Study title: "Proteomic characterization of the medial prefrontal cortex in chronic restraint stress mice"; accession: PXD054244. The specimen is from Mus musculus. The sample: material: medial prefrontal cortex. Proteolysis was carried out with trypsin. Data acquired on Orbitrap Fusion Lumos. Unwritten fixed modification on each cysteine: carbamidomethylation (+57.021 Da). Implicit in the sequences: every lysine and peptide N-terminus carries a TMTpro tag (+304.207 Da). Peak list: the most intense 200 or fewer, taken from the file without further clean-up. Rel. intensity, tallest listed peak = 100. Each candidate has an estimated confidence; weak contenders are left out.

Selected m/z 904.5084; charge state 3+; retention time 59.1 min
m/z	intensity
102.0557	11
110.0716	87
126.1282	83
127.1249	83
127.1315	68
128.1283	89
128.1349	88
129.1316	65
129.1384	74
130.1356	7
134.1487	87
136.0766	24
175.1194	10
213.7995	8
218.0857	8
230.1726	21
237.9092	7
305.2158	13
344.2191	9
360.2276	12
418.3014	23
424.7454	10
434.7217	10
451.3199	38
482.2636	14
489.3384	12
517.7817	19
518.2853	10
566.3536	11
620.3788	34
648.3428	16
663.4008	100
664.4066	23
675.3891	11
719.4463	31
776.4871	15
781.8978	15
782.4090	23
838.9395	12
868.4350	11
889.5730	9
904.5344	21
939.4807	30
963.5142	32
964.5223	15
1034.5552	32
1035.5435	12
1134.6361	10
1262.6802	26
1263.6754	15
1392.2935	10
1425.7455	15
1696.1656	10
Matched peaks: 451.3199 y1, 566.3536 y2, 663.4008 y3, 776.4871 y4, 889.5730 y5, 418.3014 b1, 489.3384 b2, 620.3788 b3, 719.4463 b4, 963.5142 b6, 1034.5552 b7, 1262.6802 b9, 1425.7455 b10, 781.8978 b11²⁺, 102.0557 Imm-E, 110.0716 Imm-H, 136.0766 Imm-Y, 305.2158 tag ion, 126.1282 reporter, 127.1249 reporter, 127.1315 reporter, 128.1283 reporter, 128.1349 reporter, 129.1316 reporter, 129.1384 reporter, 130.1356 reporter, 134.1487 reporter, 664.4066 y3+i, 964.5223 b6+i, 1263.6754 b9+i
Best match: LAMVEDAVEYHLFLIPDK
Match probability: 0.99
Other candidates: nothing close
Modified residues: only the fixed ones
Elemental formula: C114[13C]14H201N23[15N]4O34S
Theoretical neutral mass: 2710.4901 Da
Backbone bonds with an ion: 14 of 17
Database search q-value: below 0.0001
Precursor neutral mass: 2710.503 Da